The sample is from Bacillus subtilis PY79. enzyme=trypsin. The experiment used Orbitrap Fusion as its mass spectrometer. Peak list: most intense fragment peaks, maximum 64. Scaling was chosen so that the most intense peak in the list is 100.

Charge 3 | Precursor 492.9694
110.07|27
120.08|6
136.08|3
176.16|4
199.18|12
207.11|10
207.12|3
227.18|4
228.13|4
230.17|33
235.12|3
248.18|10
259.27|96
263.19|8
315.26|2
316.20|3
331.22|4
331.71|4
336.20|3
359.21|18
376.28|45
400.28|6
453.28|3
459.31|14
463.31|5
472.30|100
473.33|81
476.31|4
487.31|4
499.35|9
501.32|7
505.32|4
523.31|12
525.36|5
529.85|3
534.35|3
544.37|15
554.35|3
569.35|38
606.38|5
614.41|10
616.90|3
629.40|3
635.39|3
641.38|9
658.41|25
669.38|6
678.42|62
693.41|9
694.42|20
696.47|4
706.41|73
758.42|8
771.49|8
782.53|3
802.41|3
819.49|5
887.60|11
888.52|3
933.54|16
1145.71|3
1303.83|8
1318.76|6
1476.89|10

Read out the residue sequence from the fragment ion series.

The precursor appears at m/z 492.9694 with charge 3+; its neutral mass is 1475.886 Da.

y ions, from the C-terminus, starting at water plus a proton (19.018):
y1 376.28: +357.26 = K(+229.16)
y2 473.33: +97.05 = P
y3 544.37: +71.04 = A
y4 658.41: +114.04 = N
y5 771.49: +113.08 = L/I
From the final y ion to the full peptide (MH+): 705.40 = a gap that this step does not resolve

In the b series, reading runs from the N-terminus and begins at a proton (1.007):
b1 359.21: +358.20 = E with the terminal +229.16
b2 472.30: +113.09 = L/I
b3 569.35: +97.05 = P
b4 706.41: +137.06 = H
b5 819.49: +113.08 = L/I
b6 933.54: +114.05 = N
Subtract the last b ion from the whole peptide (MH+, less water): 525.34 = a gap that this step does not resolve

Peptide matched to the spectrum: (+229.16)-ELPHINAPK(+229.16), computed mass 1475.887 Da. Telling L from I takes more than these masses.

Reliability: confident, 99%
Fragment assignments: 472.30 -> b2+ | 473.33 -> y2+ | 706.41 -> b4+ | 678.42 -> a4+ | 376.28 -> y1+ | 569.35 -> b3+ | 230.17 -> whole tag | 110.07 -> H immonium | 658.41 -> y4+ | 359.21 -> b1+ | 933.54 -> b6+ | 544.37 -> y3+ | 1476.89 -> precursor+ | 641.38 -> y4-NH3+ | 771.49 -> y5+ | 819.49 -> b5+ | 228.13 -> internal IN | 331.22 -> a1+ | 235.12 -> internal PH | 207.12 -> internal PH-CO